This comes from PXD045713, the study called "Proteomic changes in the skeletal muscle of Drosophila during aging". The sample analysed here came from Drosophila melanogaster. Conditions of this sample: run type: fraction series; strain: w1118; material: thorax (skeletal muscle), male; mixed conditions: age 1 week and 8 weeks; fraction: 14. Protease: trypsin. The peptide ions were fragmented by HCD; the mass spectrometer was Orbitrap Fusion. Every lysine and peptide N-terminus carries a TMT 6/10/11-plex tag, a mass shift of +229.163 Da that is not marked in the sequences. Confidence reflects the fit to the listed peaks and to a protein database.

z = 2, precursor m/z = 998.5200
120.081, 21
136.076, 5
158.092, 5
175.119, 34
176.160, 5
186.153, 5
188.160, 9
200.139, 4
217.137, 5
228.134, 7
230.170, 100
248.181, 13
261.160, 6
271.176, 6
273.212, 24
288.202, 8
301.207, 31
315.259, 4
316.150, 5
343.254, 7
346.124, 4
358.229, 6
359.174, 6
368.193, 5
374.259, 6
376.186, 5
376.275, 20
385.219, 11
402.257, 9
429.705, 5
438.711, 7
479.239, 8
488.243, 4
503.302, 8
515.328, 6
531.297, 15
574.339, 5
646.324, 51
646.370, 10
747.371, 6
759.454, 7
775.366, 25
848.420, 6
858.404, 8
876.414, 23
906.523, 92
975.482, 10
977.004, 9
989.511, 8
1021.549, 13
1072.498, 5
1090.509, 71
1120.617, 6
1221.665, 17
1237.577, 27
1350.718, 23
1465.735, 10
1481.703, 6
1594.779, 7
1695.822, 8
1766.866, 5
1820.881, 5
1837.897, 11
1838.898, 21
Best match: ATEDETVDFIMLNLR, probability 99%
Mods: only the fixed ones; Formula: C84[13C]4H143N20[15N]O29S; Share of listed intensity explained: 82%; Cleavages seen: 14 of 14; Order not shown by the fragments: none
Peak assignments:
175.119: y1+
288.202: y2+
515.328: y4+
646.370: y5+
759.454: y6+
906.523: y7+
1021.549: y8+
1120.617: y9+
1221.665: y10+
1350.718: y11+
1465.735: y12+
1695.822: y14+
848.420: y14++
301.207: b1+
402.257: b2+
531.297: b3+
646.324: b4+
775.366: b5+
876.414: b6+
975.482: b7+
1090.509: b8+
1237.577: b9+
1481.703: b11+
1594.779: b12+
158.092: y1-NH3+
271.176: y2-NH3+
385.219: y3-NH3+
858.404: b6-H2O+
1072.498: b8-H2O+
273.212: a1+
374.259: a2+
503.302: a3+
747.371: a5+
989.511: parent-H2O++
200.139: internal LN-CO
228.134: internal LN
261.160: internal FI
316.150: internal TVD
346.124: internal TED
359.174: internal MLN
376.186: internal DFI
120.081: immonium F
230.170: intact tag